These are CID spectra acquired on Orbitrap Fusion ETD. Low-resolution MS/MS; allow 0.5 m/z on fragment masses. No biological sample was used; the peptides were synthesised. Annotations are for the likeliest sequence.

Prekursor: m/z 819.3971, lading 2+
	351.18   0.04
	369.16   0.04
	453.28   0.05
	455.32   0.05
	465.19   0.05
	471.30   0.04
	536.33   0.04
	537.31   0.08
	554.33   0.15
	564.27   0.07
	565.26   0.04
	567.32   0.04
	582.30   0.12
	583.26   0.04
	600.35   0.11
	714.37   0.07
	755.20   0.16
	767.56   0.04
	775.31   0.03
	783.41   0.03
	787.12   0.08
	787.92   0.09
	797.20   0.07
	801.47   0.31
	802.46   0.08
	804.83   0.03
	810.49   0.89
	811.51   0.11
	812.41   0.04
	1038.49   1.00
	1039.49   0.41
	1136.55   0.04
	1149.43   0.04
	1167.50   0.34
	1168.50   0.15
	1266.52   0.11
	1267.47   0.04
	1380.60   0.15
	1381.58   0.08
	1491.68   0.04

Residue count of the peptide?
Its length is 14 residues.

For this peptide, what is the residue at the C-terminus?
Lysine (K).

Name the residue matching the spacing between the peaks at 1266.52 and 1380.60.
The spacing comes out at 114.08. That corresponds to asparagine (N), residue mass 114.04.

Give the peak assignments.
453.28  b4-H2O
536.33  b9++
567.32  y5
582.30  b5-H2O
600.35  b5
755.20  y13++
810.49  p-H2O++
1038.49  y9
1039.49  y9 13C
1149.43  y10-H2O
1167.50  y10
1168.50  y10 13C
1266.52  y11
1267.47  y11 13C
1380.60  y12
1381.58  y12 13C

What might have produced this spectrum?
EKNVEPENMSGYIK (secure, 99%)